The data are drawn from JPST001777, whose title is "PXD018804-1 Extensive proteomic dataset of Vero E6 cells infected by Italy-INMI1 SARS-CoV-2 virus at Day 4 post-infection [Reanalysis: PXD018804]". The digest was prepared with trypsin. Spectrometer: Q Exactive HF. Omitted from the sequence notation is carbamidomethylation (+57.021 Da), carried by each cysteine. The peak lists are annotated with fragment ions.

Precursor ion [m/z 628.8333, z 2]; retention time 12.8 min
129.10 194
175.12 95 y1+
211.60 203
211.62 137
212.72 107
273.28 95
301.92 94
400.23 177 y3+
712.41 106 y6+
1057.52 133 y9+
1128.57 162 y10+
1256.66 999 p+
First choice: KADETQALPQR, probability 0.99
Mods: none
Chemical formula: C52H89N17O19
Calculated mass: 1255.6521 Da
Precursor error: -0.0 ppm
Bonds covered: 5 of 10
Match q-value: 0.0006